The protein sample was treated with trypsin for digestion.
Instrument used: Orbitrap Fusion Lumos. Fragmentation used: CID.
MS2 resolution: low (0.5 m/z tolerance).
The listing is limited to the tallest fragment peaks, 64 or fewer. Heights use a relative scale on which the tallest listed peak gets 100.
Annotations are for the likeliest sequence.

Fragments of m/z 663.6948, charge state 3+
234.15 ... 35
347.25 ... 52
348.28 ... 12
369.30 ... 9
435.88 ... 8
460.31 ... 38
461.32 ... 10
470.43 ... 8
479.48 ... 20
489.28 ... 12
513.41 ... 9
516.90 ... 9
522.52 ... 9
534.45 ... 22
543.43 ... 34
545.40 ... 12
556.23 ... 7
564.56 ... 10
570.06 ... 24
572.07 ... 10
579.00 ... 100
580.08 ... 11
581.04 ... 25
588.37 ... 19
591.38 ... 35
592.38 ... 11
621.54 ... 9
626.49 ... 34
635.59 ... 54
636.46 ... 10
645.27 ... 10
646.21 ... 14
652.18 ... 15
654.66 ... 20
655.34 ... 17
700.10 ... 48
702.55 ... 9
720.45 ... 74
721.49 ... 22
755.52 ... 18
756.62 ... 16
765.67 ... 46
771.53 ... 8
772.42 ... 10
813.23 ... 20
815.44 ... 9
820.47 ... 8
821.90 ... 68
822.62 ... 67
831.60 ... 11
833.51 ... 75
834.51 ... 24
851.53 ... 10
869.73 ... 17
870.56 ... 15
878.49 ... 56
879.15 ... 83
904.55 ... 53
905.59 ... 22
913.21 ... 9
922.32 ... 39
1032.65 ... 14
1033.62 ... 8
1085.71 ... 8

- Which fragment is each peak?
  234.15 -> y2 +SK | 347.25 -> y3 +L | 460.31 -> y4 +L | 591.38 -> y5 +M | 720.45 -> y6 +E | 833.51 -> y7 +L | 904.55 -> y8 +A | 1032.65 -> y9 +Q | 516.90 -> y9^2 | 369.30 -> b3 +RVL | 513.41 -> b5 +SG | 626.49 -> b6 +L | 755.52 -> b7 +E | 435.88 -> b8^2 +D | 479.48 -> b9^2 +S | 1085.71 -> b10 +Q | 543.43 -> b10^2 | 579.00 -> b11^2 +A | 635.59 -> b12^2 +L | 700.10 -> b13^2 +E | 765.67 -> b14^2 +M | 821.90 -> b15^2 +L | 878.49 -> b16^2 +L | 922.32 -> b17^2 +S | 470.43 -> b9-H2O^2 | 534.45 -> b10-H2O^2 | 570.06 -> b11-H2O^2 | 869.73 -> b16-H2O^2 | 913.21 -> b17-H2O^2 | 461.32 -> y4 M+1 | 592.38 -> y5 M+1 | 721.49 -> y6 M+1 | 834.51 -> y7 M+1 | 905.59 -> y8 M+1 | 1033.62 -> y9 M+1

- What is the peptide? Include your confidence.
  RVLSGLEDSQALEMLLSK
Confidence: high

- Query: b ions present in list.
  b3, b5, b6, b7, b8, b9, b10, b11, b12, b13, b14, b15, b16 and b17.